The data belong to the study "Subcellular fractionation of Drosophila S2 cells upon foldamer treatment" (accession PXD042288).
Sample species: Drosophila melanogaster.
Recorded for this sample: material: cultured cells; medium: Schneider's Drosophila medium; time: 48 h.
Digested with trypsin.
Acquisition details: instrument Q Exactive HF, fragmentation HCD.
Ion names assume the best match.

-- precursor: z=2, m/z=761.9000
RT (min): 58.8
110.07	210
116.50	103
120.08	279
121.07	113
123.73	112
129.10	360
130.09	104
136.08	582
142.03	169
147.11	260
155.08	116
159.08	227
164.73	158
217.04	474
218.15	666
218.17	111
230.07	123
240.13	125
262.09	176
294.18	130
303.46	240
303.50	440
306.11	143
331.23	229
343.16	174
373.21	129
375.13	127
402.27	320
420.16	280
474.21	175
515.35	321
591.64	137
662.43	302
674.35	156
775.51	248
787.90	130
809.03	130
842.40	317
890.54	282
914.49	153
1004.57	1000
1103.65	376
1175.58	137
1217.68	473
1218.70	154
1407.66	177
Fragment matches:
147.11,y1
218.15,y2
331.23,y3
402.27,y4
515.35,y5
662.43,y6
775.51,y7
890.54,y8
1004.57,y9
1103.65,y10
1217.68,y11
159.08,b2
306.11,b3
420.16,b4
129.10,y1-18
130.09,y1-17
674.35,y12-17(2+)
262.09,M(ox)N internal
343.16,NDI internal
120.08,imm. F
Likeliest peptide: TGM(ox)NVNDIFLAIAK (confident)
Calculated monoisotopic mass: 1521.7861 Da
Error: -0.4 ppm
Bond coverage: 12 of 13
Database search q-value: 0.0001
From protein: Ras-related protein Rab5 (Rab5, Q9V3I2)
Residues: 175-188
Taxon: Drosophila melanogaster
Neutral mass: 1521.785 Da
Stretches of unproven order: T1-G2